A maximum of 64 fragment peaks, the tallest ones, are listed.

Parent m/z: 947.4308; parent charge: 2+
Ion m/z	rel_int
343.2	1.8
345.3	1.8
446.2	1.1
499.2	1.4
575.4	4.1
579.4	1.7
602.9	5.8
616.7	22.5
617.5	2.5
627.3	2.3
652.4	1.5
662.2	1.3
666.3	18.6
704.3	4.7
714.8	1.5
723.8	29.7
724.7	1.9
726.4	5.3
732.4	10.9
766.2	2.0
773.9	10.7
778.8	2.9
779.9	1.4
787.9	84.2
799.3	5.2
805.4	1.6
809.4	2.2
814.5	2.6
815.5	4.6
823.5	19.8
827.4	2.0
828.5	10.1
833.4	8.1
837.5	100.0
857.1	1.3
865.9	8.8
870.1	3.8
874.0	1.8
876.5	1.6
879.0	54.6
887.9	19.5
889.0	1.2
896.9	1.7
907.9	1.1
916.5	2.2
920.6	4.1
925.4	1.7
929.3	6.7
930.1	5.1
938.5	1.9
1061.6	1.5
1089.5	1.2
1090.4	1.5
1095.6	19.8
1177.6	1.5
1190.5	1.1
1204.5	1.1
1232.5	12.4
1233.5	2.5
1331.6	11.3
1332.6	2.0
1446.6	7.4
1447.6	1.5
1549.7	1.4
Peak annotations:
799.3 → y7
575.4 → b3
704.3 → b4
833.4 → b5
1095.6 → b7
1232.5 → b8
616.7 → b8++
1331.6 → b9
666.3 → b9++
1446.6 → b10
723.8 → b10++
787.9 → b11++
837.5 → b12++
887.9 → b13++
815.5 → b5-H2O
828.5 → b12-H2O++
879.0 → b13-H2O++
1233.5 → b8 isotope
1332.6 → b9 isotope
1447.6 → b10 isotope
Likeliest peptide: [TMT6plex]-DTEEEDFHVDQVTT (99%)
Mods: a TMT 6/10/11-plex tag on the N-terminus
Molecular formula: C77[13C]4H121N18[15N]O33
Monoisotopic mass: 1892.8479 Da
Share of listed intensity explained: 75%
Protein match: Alpha-1-antitrypsin (SERPINA1, P01009)
Protein's organism: Homo sapiens
Precursor neutral mass: 1892.847 Da
Residues whose order the peaks leave open: D1-E3, D6-F7

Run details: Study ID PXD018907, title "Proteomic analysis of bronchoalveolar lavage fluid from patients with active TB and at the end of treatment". The sample was sourced from Homo sapiens. Recorded for this sample: material: bronchoalveolar lavage fluid supernatant; mixed groups: active TB pretreatment and end of treatment in one TMT set; extract: albumin and IgG depleted, C18 StageTip fractionated peptides; fraction: fraction 1. Proteolysis was carried out with trypsin. Acquired on Orbitrap Fusion Lumos with CID. Fragment masses are of low resolution, good to about 0.5 m/z.